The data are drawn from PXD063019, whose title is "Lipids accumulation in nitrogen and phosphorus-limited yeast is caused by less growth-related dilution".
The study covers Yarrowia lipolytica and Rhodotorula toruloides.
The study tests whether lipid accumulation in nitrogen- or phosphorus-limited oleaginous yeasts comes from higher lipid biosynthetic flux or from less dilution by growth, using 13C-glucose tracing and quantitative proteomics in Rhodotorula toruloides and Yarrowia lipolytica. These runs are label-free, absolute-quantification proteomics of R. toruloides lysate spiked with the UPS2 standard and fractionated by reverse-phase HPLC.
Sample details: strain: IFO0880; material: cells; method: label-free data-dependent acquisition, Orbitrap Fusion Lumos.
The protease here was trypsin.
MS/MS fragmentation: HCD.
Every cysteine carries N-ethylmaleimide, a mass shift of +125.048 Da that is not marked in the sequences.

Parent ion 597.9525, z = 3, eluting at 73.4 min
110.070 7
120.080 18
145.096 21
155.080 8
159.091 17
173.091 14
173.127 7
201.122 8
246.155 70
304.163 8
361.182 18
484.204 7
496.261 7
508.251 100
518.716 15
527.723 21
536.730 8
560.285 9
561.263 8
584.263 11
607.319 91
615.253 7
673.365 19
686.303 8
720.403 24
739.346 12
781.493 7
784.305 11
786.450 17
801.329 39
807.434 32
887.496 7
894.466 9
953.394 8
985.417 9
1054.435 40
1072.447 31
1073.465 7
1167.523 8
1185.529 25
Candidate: WTNHFDPSSLVFDAR
ID confidence: very strong
Also possible: none close
Mods: none; Theoretical neutral mass: 1790.8376 Da; Error: -1.1 ppm; Backbone bonds with an ion: 9 of 14; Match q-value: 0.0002; Order not shown by the fragments: W1-F5, A14-R15
Fragment annotation:
m/z 246.155: y2
m/z 361.182: y3
m/z 508.251: y4
m/z 607.319: y5
m/z 304.163: y5(2+)
m/z 720.403: y6
m/z 807.434: y7
m/z 894.466: y8
m/z 496.261: y9(2+)
m/z 686.303: b5
m/z 801.329: b6
m/z 985.417: b8
m/z 1072.447: b9
m/z 536.730: b9(2+)
m/z 1185.529: b10
m/z 784.305: b6-NH3
m/z 484.204: b8-H2O(2+)
m/z 1054.435: b9-H2O
m/z 527.723: b9-H2O(2+)
m/z 1167.523: b10-H2O
m/z 584.263: b10-H2O(2+)
m/z 173.127: SL-CO internal
m/z 201.122: SL internal
m/z 110.070: imm H
m/z 120.080: imm F
m/z 159.091: imm W